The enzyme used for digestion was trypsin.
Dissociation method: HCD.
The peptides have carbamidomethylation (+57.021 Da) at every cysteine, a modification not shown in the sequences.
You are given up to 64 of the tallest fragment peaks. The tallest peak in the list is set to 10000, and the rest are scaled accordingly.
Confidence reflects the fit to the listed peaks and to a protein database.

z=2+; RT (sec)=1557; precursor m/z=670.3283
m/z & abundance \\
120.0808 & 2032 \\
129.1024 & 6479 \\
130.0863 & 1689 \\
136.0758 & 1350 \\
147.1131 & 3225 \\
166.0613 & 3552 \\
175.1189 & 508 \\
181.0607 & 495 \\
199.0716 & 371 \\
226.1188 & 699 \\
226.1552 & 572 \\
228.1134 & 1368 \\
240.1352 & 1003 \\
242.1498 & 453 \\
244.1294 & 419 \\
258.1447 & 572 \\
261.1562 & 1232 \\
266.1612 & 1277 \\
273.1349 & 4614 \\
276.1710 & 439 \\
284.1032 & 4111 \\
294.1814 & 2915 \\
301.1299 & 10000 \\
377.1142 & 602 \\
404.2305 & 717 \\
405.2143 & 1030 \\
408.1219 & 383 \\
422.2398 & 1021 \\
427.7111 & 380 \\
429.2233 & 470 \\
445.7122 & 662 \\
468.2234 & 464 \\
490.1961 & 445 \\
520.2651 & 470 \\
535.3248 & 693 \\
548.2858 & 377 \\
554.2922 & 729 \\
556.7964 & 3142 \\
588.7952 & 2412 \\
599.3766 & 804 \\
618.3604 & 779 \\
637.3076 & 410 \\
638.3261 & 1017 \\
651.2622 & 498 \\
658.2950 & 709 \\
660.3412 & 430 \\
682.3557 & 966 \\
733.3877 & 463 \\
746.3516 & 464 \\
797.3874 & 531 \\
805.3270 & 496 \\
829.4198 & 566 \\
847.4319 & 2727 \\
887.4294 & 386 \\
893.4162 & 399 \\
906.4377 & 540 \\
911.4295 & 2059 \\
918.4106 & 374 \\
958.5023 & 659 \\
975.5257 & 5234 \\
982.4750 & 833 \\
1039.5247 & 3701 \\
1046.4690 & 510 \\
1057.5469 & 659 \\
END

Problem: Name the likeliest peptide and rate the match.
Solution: YHKNDM[Oxidation]LQFK
Estimated confidence: very high

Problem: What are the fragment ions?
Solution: 120.08 -> immonium F, 129.10 -> y1-18, 130.09 -> y1-17, 136.08 -> immonium Y, 147.11 -> y1, 242.15 -> internal LQ, 266.16 -> internal HK, 273.13 -> a2, 276.17 -> y2-18, 294.18 -> y2, 301.13 -> b2, 377.11 -> internal NDM[Oxidation], 404.23 -> y3-18, 405.21 -> y3-17, 422.24 -> y3, 429.22 -> b3, 490.20 -> internal NDM[Oxidation]L, 520.27 -> y8^2, 535.32 -> y4, 556.80 -> y9-64^2, 588.80 -> y9^2, 618.36 -> y5-64, 638.33 -> precursor-64^2, 658.30 -> b5, 682.36 -> y5, 733.39 -> y6-64, 797.39 -> y6, 805.33 -> b6, 847.43 -> y7-64, 893.42 -> y7-18, 911.43 -> y7, 918.41 -> b7, 975.53 -> y8-64, 982.48 -> b8-64, 1039.52 -> y8, 1046.47 -> b8